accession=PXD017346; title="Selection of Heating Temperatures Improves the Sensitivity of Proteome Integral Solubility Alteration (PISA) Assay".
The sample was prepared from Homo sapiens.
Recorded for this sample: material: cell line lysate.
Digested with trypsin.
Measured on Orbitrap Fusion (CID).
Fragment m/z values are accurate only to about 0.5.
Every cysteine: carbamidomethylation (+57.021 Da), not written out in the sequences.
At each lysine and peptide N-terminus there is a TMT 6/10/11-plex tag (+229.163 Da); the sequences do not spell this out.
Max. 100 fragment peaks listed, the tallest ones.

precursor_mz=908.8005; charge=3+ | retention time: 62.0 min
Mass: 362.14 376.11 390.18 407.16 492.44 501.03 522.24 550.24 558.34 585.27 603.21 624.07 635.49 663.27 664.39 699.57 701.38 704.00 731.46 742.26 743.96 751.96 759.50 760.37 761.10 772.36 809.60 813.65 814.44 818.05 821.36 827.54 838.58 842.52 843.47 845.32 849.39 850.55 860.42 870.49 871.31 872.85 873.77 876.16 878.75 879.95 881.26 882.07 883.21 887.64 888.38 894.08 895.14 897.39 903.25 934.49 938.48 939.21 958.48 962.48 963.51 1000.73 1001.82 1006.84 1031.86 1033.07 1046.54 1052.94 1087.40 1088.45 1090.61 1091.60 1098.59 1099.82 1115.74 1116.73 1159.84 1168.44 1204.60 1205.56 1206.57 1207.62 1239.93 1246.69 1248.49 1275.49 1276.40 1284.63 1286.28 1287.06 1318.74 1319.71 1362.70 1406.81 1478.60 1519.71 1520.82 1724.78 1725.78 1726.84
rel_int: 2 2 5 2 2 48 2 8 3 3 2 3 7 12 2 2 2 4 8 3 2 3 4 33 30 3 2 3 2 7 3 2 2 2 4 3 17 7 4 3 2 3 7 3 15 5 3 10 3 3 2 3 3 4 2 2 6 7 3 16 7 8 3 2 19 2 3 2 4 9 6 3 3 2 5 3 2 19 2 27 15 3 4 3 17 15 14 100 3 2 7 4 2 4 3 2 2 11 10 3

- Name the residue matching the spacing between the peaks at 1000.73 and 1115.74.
  With a residue mass of 115.03, aspartate (D) matches the gap of 115.01.

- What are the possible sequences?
  CCLWIQDLCMDLQNLKR, probability 0.99

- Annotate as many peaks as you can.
  - 362.14: a1
- 390.18: b1
- 501.03: y6^2
- 522.24: a2
- 550.24: b2
- 558.34: y7^2
- 663.27: b3
- 664.39: b3 13C
- 704.00: y9^2
- 759.50: y4
- 760.37: y10^2
- 818.05: y11^2
- 849.39: b4
- 850.55: b4 13C
- 870.49: y5-NH3
- 871.31: y5-NH3 13C
- 882.07: y12^2
- 887.64: y5
- 934.49: a5
- 938.48: y13^2
- 962.48: b5
- 963.51: b5 13C
- 1000.73: y6
- 1001.82: y6 13C
- 1031.86: y14^2 or b14-H2O^2
- 1090.61: b6
- 1091.60: b6 13C
- 1115.74: y7
- 1116.73: y7 13C
- 1168.44: y16^2
- 1205.56: b7
- 1206.57: b7 13C
- 1246.69: y8
- 1275.49: b16^2
- 1318.74: b8
- 1319.71: b8 13C
- 1406.81: y9
- 1478.60: b9
- 1724.78: b11
- 1725.78: b11 13C

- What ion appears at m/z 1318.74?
  The peak at m/z 1318.74 comes from b8, that is, the first 8 residues (CCLWIQDL), charge 1+.